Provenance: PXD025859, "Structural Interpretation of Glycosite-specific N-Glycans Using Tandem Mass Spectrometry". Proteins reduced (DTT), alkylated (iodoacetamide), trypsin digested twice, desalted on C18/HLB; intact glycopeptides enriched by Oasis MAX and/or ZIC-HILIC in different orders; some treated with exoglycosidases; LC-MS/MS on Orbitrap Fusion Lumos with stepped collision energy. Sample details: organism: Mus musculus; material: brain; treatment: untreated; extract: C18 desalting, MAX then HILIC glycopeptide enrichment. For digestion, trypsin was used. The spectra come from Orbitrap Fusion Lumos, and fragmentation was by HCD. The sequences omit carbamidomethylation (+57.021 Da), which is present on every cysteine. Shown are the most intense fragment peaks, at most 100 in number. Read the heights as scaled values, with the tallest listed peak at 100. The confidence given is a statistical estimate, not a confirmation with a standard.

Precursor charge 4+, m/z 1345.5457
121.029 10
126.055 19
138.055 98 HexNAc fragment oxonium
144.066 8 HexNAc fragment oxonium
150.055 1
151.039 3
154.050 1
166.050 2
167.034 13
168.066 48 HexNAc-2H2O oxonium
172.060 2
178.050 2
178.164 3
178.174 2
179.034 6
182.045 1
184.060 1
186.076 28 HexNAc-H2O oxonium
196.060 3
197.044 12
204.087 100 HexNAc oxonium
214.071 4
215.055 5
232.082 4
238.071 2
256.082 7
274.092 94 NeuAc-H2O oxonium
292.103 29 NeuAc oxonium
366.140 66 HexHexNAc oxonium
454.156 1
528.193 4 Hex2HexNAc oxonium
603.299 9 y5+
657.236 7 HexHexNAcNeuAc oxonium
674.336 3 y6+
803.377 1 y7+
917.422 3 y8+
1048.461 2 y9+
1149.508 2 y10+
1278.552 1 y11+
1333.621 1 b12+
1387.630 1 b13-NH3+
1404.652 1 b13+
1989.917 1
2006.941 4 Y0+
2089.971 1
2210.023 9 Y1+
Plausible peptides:
1) AVISMLNETMNEAPEETK, glycosylated (about 3372 Da of glycan, composition uncertain) (good, 90%)